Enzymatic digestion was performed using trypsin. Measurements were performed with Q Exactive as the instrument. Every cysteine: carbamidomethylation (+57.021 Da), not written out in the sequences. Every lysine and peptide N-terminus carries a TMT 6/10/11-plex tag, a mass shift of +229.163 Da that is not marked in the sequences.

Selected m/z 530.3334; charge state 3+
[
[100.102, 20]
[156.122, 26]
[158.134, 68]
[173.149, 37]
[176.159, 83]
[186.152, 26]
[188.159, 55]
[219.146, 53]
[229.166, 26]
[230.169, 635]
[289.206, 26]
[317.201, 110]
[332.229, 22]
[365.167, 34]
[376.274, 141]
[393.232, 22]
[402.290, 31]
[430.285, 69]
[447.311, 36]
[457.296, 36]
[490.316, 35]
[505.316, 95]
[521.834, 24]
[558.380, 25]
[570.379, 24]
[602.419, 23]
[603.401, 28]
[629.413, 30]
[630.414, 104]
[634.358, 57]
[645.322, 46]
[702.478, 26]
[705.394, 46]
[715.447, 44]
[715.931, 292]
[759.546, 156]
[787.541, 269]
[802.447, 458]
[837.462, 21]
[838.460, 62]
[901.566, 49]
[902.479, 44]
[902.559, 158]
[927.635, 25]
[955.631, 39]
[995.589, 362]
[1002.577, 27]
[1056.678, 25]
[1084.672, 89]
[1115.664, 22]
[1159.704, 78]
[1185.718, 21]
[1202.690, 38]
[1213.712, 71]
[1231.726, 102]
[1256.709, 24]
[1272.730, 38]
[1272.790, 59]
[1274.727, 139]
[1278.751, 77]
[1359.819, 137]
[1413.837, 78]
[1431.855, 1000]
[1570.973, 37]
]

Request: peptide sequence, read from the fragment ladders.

The precursor is at m/z 530.3334, its charge is 3+, and its neutral mass is 1587.978 Da.

y series read C-terminus first; origin at water plus a proton (19.018):
y1 376.274: +357.256 = K(+229.16)
y2 505.316: +129.042 = E
y3 634.358: +129.042 = E
y4 705.394: +71.036 = A
y5 802.447: +97.053 = P
y6 1159.704: +357.257 = K(+229.16)
y7 1272.790: +113.086 = L/I
How far from the last y ion to MH+? 316.20 = S with the terminal +229.16

The b ions, taken from the N-terminus, build up from a proton (1.007):
b1 317.201: +316.194 = S with the terminal +229.16
b2 430.285: +113.084 = L/I
b3 787.541: +357.256 = K(+229.16)
b5 955.631: +168.090 = possibly A + P (order not shown)
b6 1084.672: +129.041 = E
b7 1213.712: +129.040 = E
Going from the last b ion to the whole peptide (MH+ minus water): 357.26 = K(+229.16)

Match = SLKPAEEK, mass (calc.) = 1587.980 Da. These steps cannot tell L from I.

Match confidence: 0.99
Matched peaks: 230.169 -> intact tag, 802.447 -> y5, 787.541 -> b3, 759.546 -> a3, 376.274 -> y1, 317.201 -> b1, 505.316 -> y2, 1084.672 -> b6, 1159.704 -> y6, 1213.712 -> b7, 430.285 -> b2, 1272.790 -> y7, 634.358 -> y3, 705.394 -> y4, 955.631 -> b5, 402.290 -> a2, 289.206 -> a1, 1056.678 -> a6, 927.635 -> a5, 1185.718 -> a7